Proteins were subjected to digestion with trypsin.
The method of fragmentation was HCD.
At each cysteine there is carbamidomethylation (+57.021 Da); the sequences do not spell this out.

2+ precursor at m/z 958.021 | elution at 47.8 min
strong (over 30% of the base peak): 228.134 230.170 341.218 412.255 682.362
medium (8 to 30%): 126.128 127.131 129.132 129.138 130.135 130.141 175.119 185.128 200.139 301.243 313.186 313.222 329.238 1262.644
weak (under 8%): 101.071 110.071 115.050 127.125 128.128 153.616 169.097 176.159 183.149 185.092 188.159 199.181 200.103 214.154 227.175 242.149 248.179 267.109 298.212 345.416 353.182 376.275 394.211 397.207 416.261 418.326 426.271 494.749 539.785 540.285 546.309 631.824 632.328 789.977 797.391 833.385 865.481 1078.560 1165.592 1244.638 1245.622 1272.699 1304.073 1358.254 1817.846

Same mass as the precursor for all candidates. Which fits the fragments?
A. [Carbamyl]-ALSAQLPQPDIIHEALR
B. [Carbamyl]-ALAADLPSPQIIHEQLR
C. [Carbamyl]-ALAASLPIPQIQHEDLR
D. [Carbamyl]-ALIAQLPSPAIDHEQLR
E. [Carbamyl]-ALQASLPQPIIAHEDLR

The answer is [Carbamyl]-ALIAQLPSPAIDHEQLR, option D. For the b and y ions, the match counts are 3 for A, 5 for B, 4 for C, 13 for D and 3 for E.

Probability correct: 0.99
Labelled peaks:
101.071 → imm Q
110.071 → imm H
115.050 → b1
169.097 → internal-PA
175.119 → y1
185.092 → internal-PS
185.128 → internal-IA
199.181 → internal-LI-CO
200.103 → internal-AQ
200.139 → a2
214.154 → internal-QL-CO
227.175 → internal-LI
228.134 → b2
242.149 → internal-QL
267.109 → internal-HE
298.212 → internal-LIA
313.186 → internal-IAQ
313.222 → a3
341.218 → b3
353.182 → internal-PSPA
397.207 → internal-PAID
412.255 → b4
416.261 → y3
426.271 → internal-LIAQ
539.785 → y9²⁺
540.285 → y9²⁺ M+1
631.824 → y11²⁺
682.362 → y5
797.391 → y6
1078.560 → y9
1165.592 → y10
1244.638 → y11-H2O
1245.622 → y11-NH3
1262.644 → y11